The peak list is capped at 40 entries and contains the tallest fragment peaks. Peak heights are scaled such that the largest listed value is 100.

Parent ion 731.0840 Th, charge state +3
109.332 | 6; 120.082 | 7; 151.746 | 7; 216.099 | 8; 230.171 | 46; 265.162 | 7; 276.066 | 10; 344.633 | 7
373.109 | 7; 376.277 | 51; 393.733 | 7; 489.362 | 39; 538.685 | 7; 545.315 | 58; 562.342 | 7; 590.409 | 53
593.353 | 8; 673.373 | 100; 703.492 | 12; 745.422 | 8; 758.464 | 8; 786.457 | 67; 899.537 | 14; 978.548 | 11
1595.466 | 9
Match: (tmt)-SLDQLLSQVC(cam)DITLK(tmt)
Estimated confidence: almost certain
Modified residues: a TMT 6/10/11-plex tag on the N-terminus, carbamidomethylation on C10 and a TMT 6/10/11-plex tag on K15
Chemical formula: C90[13C]8H169N21[15N]2O30S
Calculated monoisotopic mass: 2190.2336 Da
Intensity explained: 84%
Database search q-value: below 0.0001
Protein: Cohesin subunit SA-3 isoform X1 (stag3, A0AC58H952)
Position in protein: 581-595
Species: Danio rerio
Marked peaks: 376.277: y1, 489.362: y2, 590.409: y3, 703.492: y4, 978.548: y6, 545.315: b3, 673.373: b4, 786.457: b5, 899.537: b6, 758.464: a5, 216.099: SQ internal, 276.066: C(cam)D internal, 230.171: intact tag

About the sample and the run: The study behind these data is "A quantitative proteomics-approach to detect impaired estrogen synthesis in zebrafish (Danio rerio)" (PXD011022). Source species: Danio rerio. The sample: material: testis; time: 21 days exposure. Digestion enzyme: trypsin. Instrument for these spectra: Q Exactive.